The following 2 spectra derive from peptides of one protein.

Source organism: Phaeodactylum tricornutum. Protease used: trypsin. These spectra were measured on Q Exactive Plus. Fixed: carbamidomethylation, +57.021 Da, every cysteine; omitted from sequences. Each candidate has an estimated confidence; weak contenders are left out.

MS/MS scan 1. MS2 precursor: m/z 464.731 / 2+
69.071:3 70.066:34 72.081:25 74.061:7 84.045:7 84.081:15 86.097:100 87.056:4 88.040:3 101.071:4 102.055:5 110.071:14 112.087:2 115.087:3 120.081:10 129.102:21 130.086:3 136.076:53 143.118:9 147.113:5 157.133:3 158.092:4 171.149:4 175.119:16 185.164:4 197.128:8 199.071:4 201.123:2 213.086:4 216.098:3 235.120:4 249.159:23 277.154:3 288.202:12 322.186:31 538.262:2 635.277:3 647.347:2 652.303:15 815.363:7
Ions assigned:
175.119	y1 +R
322.186	y2 +F
538.262	y4 +TD
652.303	y5 +N
815.363	y6 +Y
277.154	b2 +LY
158.092	y1-17
635.277	y5-17
249.159	a2
216.098	internal-NT
74.061	imm. T
86.097	imm. L/I
87.056	imm. N
88.040	imm. D
112.087	imm. R-17
120.081	imm. F
136.076	imm. Y
Rank 1: LYNTDFR
Certainty: almost certain
Other contenders: none

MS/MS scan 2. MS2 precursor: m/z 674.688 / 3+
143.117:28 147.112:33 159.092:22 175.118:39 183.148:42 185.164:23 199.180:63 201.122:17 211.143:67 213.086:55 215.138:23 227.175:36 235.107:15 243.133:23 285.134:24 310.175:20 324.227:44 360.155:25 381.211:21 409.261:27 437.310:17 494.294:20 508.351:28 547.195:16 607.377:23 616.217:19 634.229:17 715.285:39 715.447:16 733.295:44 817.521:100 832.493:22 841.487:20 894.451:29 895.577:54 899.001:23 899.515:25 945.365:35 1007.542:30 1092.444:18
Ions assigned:
147.112	y1 +K
310.175	y2 +Y
381.211	y3 +A
494.294	y4 +L
607.377	y5 +L
817.521	y7 +PL
409.261	y7^2+
285.134	b2 +FH
547.195	b4 +DM[+15.9949]
634.229	b5 +S
733.295	b6 +V
945.365	b8 +PD
1092.444	b9 +F
616.217	b5-18
715.285	b6-18
324.227	internal-LPL
360.155	internal-PDF
437.310	internal-LPLL
508.351	internal-PLLLA
Rank 1: FHDM[+15.9949]SVPDFLPLLLAYK
Certainty: almost certain
Other contenders: none

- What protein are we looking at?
  Eukaryotic translation initiation factor 3 subunit L (PHATRDRAFT_1874, B7FV13).

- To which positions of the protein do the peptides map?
  LYNTDFR (34-40), FHDMSVPDFLPLLLAYK (420-436).

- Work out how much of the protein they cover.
  5% of the protein: 24 of 491 residues.